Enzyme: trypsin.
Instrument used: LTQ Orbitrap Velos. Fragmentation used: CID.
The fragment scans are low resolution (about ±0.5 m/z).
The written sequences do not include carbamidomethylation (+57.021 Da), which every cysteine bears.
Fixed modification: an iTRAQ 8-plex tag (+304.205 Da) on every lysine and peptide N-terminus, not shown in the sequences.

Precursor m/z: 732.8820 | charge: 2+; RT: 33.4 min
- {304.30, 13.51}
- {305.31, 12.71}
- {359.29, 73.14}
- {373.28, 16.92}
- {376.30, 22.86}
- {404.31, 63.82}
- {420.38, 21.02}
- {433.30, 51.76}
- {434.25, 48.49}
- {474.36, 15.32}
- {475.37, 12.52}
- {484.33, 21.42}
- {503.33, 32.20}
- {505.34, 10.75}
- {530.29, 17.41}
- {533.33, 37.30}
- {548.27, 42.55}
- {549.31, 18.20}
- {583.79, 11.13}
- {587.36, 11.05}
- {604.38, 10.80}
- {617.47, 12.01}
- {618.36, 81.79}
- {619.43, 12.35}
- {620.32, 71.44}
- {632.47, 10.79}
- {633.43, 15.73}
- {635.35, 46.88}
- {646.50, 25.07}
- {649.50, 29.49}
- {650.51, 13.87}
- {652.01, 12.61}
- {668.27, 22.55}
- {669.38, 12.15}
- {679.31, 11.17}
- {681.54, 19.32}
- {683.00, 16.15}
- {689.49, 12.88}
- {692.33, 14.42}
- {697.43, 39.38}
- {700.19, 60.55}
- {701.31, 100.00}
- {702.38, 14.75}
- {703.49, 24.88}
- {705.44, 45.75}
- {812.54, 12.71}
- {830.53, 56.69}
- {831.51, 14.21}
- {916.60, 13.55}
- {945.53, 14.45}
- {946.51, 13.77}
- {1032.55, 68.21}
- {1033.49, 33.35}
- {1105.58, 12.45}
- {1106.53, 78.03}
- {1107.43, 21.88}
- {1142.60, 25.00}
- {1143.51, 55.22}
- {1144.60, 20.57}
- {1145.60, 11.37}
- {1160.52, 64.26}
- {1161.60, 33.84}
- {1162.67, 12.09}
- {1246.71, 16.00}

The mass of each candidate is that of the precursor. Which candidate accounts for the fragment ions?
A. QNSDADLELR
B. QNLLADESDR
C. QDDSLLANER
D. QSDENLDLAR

Best fit: D
The b and y ion matches total 4 for A, 3 for B, 5 for C and 10 for D.

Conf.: 99%
Assignments:
701.31,y6
618.36,b3-NH3
1106.53,b7
359.29,y3
1032.55,y9
830.53,y7
433.30,b1
635.35,b3
1033.49,y9 iso1
503.33,b2-NH3
1107.43,b7 iso1
474.36,y4
702.38,y6 iso1
945.53,y8
831.51,y7 iso1
619.43,b3-NH3 iso1
587.36,y5